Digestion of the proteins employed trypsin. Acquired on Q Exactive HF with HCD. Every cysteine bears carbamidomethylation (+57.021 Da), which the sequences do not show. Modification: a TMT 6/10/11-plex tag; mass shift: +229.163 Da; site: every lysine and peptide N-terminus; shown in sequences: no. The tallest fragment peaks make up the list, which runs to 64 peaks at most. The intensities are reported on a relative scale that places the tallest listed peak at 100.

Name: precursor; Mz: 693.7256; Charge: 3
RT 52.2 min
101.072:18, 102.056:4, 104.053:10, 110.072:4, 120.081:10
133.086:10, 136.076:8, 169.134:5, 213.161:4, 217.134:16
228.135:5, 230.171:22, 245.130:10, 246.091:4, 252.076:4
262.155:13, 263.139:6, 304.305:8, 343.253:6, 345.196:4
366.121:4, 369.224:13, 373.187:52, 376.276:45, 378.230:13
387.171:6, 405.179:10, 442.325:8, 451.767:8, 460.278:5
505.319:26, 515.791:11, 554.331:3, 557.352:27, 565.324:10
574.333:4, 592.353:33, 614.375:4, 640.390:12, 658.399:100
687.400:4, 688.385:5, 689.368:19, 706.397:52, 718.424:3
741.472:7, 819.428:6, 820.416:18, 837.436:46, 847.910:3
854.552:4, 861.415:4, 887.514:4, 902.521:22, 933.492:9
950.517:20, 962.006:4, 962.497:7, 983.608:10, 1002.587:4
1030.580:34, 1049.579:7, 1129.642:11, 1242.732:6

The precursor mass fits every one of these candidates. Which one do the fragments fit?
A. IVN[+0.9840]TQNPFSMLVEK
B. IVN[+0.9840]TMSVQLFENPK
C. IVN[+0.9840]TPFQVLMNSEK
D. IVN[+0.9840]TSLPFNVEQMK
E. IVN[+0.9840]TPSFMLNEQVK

Which one? C, IVN[+0.9840]TPFQVLMNSEK. Matched b and y ion counts: 7 for A, 6 for B, 16 for C, 6 for D and 6 for E.

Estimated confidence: 0.99
Assignments:
- 101.072: Q immonium
- 102.056: E immonium
- 104.053: M immonium
- 120.081: F immonium
- 213.161: int. VL
- 217.134: int. PF-CO
- 228.135: int. QV
- 230.171: intact tag
- 245.130: int. PF
- 246.091: int. MN
- 343.253: b1
- 373.187: int. PFQ
- 376.276: y1
- 442.325: b2
- 505.319: y2
- 557.352: b3
- 592.353: y3
- 640.390: b4-H2O
- 658.399: b4
- 688.385: y4-H2O
- 689.368: y4-NH3
- 706.397: y4
- 819.428: y12 2+
- 820.416: y5-NH3
- 837.436: y5
- 902.521: b6
- 933.492: y6-NH3
- 950.517: y6
- 1002.587: a7
- 1030.580: b7
- 1049.579: y7
- 1129.642: b8
- 1242.732: b9